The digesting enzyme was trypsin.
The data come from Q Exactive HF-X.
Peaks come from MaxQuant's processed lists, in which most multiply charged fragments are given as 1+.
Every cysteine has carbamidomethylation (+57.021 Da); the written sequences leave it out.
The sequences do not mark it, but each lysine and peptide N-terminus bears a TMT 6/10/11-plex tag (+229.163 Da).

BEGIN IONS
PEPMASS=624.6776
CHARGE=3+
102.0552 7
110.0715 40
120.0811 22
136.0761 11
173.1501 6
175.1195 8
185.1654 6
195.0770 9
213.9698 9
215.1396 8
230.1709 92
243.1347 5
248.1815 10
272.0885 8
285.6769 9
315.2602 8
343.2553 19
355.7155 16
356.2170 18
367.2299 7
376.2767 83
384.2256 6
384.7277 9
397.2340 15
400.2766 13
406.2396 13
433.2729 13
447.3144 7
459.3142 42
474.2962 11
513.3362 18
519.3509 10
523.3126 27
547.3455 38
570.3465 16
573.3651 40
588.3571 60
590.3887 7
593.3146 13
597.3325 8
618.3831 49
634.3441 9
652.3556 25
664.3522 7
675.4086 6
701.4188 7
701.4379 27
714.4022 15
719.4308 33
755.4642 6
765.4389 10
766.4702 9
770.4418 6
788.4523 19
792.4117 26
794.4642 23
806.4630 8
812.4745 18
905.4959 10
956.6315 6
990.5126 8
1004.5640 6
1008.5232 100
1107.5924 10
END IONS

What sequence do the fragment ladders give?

The precursor's neutral mass is 1871.011 Da, given m/z 624.6776 and charge 3+.

y ions: C-terminus first, starting mass water plus a proton (19.018):
y1 376.2767: +357.2589 = K(+229.16)
y2 523.3126: +147.0359 = M(+15.99)
y3 652.3556: +129.0430 = E
y4 765.4389: +113.0833 = L/I
Remaining mass between the last y ion and MH+: 1106.58 = an unread stretch

Take a proton (1.007) as the start and read the b series from the N-terminus:
b1 343.2553: +342.2480 = L/I with the terminal +229.16
b2 400.2766: +57.0213 = G
b3 547.3455: +147.0689 = F
b4 618.3831: +71.0376 = A
b5 719.4308: +101.0477 = T
b6 806.4630: +87.0322 = S
b8 1008.5232: +202.0602 = possibly A + M, or D + S (order not shown)
b9 1107.5924: +99.0692 = V

Partial sequence: LGFATS{202.0602}VLEM(ox)K. Any L could be I.

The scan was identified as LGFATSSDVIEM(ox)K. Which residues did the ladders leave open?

Gap 202.0602 -> SD (202.059)
Total: 1871.012 Da calculated, 1871.011 Da from the precursor.

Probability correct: 0.99
Ion assignments: 1008.5232 b8 | 230.1709 tag ion | 376.2767 y1 | 588.3571 y3-CH4SO | 618.3831 b4 | 459.3142 y2-CH4SO | 547.3455 b3 | 719.4308 b5 | 701.4379 y4-CH4SO | 523.3126 y2 | 652.3556 y3 | 120.0811 immonium F | 343.2553 b1 | 788.4523 b6-H2O | 400.2766 b2 | 1107.5924 b9 | 765.4389 y4 | 519.3509 a3 | 634.3441 y3-H2O | 215.1396 internal IE-CO | 806.4630 b6 | 315.2602 a1 | 990.5126 b8-H2O | 102.0552 immonium E | 701.4188 b5-H2O | 590.3887 a4 | 243.1347 internal IE